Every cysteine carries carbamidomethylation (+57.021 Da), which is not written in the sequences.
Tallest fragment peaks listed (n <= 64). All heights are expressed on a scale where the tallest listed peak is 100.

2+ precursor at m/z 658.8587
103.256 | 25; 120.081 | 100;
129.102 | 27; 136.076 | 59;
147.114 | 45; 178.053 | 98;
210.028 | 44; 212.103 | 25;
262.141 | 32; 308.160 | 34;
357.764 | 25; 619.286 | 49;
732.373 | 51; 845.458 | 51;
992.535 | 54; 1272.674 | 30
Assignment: NPLFLLDEIDK (very strong, 99%)
Modifications: none | Theoretical neutral mass: 1315.7024 Da | Share of listed intensity explained: 62% | Cleavages seen: 7 of 10 | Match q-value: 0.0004 | Neutral mass: 1315.703 Da
Marked peaks:
103.256 | 25 "unassigned"; 120.081 | 100 "Imm-F";
129.102 | 27 "y1-18"; 136.076 | 59 "unassigned";
147.114 | 45 "y1"; 178.053 | 98 "unassigned";
210.028 | 44 "unassigned"; 212.103 | 25 "b2";
262.141 | 32 "y2"; 308.160 | 34 "b3-17";
357.764 | 25 "unassigned"; 619.286 | 49 "y5";
732.373 | 51 "y6"; 845.458 | 51 "y7";
992.535 | 54 "y8"; 1272.674 | 30 "unassigned"

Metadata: Enzymatic digestion was performed using trypsin. The instrument used was Orbitrap Fusion. Peaks come from MaxQuant's processed lists, in which most multiply charged fragments are given as 1+.